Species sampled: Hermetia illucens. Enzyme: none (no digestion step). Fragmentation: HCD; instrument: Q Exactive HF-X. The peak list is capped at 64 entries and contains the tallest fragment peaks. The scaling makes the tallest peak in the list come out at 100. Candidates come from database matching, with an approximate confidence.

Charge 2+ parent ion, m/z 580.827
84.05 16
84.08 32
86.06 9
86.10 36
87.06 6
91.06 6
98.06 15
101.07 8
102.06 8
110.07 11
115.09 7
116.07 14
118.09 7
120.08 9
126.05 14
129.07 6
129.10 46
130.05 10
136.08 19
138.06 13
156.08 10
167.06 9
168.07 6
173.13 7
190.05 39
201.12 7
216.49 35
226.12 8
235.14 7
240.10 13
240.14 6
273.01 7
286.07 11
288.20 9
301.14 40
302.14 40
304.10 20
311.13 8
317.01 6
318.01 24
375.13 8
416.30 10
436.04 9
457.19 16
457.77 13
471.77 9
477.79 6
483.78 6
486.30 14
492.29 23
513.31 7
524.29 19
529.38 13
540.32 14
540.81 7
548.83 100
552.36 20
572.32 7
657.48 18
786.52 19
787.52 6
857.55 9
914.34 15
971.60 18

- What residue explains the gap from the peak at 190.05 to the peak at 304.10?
  Peak-to-peak difference 114.05; matches asparagine (N), residue mass 114.04.

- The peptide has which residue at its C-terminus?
  The residue is leucine or isoleucine (L/I).

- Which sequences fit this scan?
  - [Acetyl]-M[Oxidation]NAEKLKRL	99%

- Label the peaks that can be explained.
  {"y2": 288.20, "y3": 416.30, "y4": 529.38, "y5": 657.48, "y6": 786.52, "y7": 857.55, "y8": 971.60, "y8^2": 486.30, "b1": 190.05, "b2": 304.10, "b3": 375.13, "y8-NH3^2": 477.79, "b2-CH4SO": 240.10, "b3-CH4SO": 311.13, "parent-CH4SO^2": 548.83, "parent-NH3^2": 572.32, "imm(E-H2O)": 84.05, "imm(K-NH3)": 84.08, "imm(L/I)": 86.10, "imm(N)": 87.06, "imm(E)": 102.06}

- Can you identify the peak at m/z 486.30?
  The peak at m/z 486.30 comes from y8^2, that is, the last 8 residues (NAEKLKRL), charge 2+.

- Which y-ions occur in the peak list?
  y2, y3, y4, y5, y6, y7 and y8.

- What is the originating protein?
  Transcription factor BTF3 (HERILL_LOCUS14115, A0A7R8V2N4), residues 1 to 9.

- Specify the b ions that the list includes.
  b1, b2 and b3.